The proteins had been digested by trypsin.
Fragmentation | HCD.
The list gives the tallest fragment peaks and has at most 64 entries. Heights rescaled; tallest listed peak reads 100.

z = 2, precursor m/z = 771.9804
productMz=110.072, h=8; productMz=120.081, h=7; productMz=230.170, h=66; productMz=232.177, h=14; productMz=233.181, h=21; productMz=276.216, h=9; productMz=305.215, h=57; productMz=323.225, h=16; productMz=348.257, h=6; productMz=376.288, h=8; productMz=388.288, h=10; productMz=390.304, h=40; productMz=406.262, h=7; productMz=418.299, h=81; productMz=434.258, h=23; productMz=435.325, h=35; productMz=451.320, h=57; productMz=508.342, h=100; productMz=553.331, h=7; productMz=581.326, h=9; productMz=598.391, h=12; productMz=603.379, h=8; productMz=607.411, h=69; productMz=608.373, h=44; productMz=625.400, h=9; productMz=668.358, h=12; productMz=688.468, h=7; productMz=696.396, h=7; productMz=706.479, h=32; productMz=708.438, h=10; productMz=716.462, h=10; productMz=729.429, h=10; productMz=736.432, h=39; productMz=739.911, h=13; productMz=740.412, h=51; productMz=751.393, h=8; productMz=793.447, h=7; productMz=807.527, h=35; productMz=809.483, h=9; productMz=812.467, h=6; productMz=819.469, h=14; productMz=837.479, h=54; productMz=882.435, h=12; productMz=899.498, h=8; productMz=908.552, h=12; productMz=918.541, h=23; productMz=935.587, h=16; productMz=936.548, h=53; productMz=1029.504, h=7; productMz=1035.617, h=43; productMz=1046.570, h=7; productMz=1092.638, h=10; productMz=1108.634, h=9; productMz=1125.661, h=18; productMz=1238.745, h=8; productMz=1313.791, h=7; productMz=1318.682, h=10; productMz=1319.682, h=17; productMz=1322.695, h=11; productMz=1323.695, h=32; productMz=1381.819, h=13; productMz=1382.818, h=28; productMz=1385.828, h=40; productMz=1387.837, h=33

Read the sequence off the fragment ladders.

Precursor m/z 771.9804 at 2+ works out to 1541.946 Da neutral mass.

y-ion series, C-terminus onward, starting at 19.018 (water plus a proton):
y1 451.320: +432.302 = K(+304.21)
y2 508.342: +57.022 = G
y3 607.411: +99.069 = V
y4 706.479: +99.068 = V
y5 807.527: +101.048 = T
y6 935.587: +128.060 = Q
y7 1125.661: +190.074 = W(+3.99)
From: last y ion; to: whole peptide (MH+); difference: 417.29 = L/I with the terminal +304.21

Here is the b series, read from the N-terminus and starting from a proton (1.007):
b1 418.299: +417.292 = L/I with the terminal +304.21
b2 608.373: +190.074 = W(+3.99)
b3 736.432: +128.059 = Q
b4 837.479: +101.047 = T
b5 936.548: +99.069 = V
b6 1035.617: +99.069 = V
b7 1092.638: +57.021 = G
Last b -> MH+ - H2O (whole peptide): 432.30 = K(+304.21)

The matched sequence, [TMTpro]-LW[Trp->Kynurenin]QTVVGK[TMTpro], has a theoretical mass of 1541.943 Da. Telling L from I takes more than these masses.

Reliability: 0.90
Interpreted peaks: 508.342 = y2, 418.299 = b1, 607.411 = y3, 305.215 = whole tag, 451.320 = y1, 837.479 = b4, 936.548 = b5, 608.373 = b2, 1035.617 = b6, 390.304 = a1, 736.432 = b3, 807.527 = y5, 706.479 = y4, 918.541 = b5-H2O, 1125.661 = y7, 935.587 = y6, 819.469 = b4-H2O, 908.552 = a5, 1092.638 = b7, 708.438 = a3, 1108.634 = y7-NH3, 809.483 = a4, 688.468 = y4-H2O